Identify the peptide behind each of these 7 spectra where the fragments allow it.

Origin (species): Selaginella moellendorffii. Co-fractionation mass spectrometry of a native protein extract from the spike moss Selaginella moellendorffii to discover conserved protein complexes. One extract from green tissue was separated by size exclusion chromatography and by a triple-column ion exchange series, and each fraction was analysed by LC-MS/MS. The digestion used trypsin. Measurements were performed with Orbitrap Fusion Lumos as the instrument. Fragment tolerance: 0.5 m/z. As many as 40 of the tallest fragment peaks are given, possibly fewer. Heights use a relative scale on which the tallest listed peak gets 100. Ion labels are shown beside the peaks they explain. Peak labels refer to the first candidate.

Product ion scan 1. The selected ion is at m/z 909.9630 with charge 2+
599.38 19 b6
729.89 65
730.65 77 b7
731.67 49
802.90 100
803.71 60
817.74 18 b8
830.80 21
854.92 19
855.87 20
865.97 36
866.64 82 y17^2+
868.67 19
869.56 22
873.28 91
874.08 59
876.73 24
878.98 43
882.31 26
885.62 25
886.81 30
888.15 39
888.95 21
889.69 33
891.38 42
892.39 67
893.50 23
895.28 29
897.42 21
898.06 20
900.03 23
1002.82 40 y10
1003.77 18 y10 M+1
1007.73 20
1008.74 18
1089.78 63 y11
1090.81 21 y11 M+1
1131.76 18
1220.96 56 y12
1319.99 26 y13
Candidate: SPVSEVMSSPAITLSADK
Confidence in the match: very likely
Modifications: none; Formula: C77H131N19O29S; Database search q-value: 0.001; Stretches of unproven order: P2-E5, S9-K18

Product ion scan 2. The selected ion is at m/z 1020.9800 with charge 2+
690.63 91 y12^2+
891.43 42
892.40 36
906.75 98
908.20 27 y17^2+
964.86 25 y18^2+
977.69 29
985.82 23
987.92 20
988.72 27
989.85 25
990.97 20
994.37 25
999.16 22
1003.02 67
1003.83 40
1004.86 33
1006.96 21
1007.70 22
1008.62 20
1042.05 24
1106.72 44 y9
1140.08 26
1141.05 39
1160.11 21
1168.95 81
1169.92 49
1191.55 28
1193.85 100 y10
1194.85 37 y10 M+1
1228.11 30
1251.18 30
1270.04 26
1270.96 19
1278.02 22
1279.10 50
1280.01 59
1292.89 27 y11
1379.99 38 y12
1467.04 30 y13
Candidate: [Acetyl]-ALSSSSSSVSGNEFDHLFK
Confidence in the match: very likely
Modifications: acetylation on the N-terminus; Formula: C88H133N23O33; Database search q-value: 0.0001; Stretches of unproven order: G11-K19

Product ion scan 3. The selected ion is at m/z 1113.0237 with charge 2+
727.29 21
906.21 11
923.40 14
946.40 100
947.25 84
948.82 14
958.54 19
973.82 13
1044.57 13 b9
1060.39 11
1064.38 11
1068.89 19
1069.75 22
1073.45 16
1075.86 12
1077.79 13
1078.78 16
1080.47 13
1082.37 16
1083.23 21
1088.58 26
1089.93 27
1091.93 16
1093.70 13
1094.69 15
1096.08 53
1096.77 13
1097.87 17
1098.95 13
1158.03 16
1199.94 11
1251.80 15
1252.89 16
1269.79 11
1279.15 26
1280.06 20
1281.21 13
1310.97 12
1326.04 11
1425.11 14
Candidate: FYSSNSDDKLSSLEQYVSR
Confidence in the match: toss-up

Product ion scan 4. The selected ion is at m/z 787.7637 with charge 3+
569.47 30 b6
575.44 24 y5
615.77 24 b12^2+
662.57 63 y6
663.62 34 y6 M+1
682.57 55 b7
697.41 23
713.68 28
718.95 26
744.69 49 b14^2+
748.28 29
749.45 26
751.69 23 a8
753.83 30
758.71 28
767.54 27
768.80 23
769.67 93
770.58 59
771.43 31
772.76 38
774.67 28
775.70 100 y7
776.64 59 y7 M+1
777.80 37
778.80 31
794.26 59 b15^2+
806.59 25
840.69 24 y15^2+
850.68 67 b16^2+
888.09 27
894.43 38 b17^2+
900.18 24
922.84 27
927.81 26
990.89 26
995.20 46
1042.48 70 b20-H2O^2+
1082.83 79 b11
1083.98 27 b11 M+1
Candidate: LPTSVALPFGVFEEVLSNSINK
Confidence in the match: very likely
Modifications: none; Formula: C109H173N25O33; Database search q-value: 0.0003; Stretches of unproven order: L1-A6, P8-V11, N18-K22

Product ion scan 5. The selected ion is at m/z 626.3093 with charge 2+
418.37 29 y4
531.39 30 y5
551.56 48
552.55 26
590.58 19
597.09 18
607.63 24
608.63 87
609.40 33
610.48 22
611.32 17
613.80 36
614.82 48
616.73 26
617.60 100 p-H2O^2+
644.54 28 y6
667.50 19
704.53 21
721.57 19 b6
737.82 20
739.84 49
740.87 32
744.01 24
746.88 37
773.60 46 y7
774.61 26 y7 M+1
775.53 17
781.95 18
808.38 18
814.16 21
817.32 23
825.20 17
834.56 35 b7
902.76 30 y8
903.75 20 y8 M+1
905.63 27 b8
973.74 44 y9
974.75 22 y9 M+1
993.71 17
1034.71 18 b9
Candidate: DYAEELLAEAK
Confidence in the match: near certain
Modifications: none; Formula: C55H86N12O21; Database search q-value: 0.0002; Stretches of unproven order: D1-Y2, A10-K11

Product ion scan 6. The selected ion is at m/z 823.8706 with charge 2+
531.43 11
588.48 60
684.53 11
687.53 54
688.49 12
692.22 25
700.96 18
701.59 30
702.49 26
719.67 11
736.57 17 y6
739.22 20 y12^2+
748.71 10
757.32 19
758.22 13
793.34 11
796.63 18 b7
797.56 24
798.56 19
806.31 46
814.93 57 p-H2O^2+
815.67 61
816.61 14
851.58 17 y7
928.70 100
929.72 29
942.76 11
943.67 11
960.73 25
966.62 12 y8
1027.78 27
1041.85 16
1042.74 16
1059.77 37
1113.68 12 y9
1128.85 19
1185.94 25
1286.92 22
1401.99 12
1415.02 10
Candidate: AVFDTFDDPDYVSR
Confidence in the match: very likely
Modifications: none; Formula: C74H103N17O26; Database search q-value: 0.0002; Stretches of unproven order: A1-V2, F3-T5, P9-R14

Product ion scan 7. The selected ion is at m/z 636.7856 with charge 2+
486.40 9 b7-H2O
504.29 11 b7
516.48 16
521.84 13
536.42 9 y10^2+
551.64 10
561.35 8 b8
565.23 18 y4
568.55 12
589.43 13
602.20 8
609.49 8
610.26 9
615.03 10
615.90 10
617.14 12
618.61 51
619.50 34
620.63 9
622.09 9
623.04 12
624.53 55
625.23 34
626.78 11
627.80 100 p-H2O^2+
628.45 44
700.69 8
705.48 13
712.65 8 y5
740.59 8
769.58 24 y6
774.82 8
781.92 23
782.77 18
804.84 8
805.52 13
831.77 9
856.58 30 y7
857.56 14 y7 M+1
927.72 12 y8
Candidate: GGSGSASGFFQDR
Confidence in the match: near certain
Modifications: none; Formula: C53H77N17O20; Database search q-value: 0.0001; Stretches of unproven order: G1-S3, G4-S5, F10-R13